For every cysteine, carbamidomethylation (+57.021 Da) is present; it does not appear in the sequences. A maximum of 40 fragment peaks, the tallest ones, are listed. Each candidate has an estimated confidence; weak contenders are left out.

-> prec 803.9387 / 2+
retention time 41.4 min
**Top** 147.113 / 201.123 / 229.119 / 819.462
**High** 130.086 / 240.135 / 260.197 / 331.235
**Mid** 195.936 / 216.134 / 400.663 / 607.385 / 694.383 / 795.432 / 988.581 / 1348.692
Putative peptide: VEESSKKPDYLAIK [90%]
Monoisotopic mass: 1605.8614 Da
Precursor mass error: +0.9 ppm
Cleavages seen: 6 of 13
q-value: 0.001
Protein match: Expansin-like A2 (KK1_021691, A0A151TLY1)
Location: 149-162
Species: Cajanus cajan
Ions assigned: y(7) (819.46), b(2) (229.12), a(2) (201.12), y(1) (147.11), y(2) (260.20), y(1)-NH3 (130.09), y(3) (331.24), precursor-NH3^2 (795.43), y(5) (607.39), internal-SK (216.13)

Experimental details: The sample was sourced from Cajanus cajan. The enzyme used for digestion was trypsin. These spectra were measured on Q Exactive HF.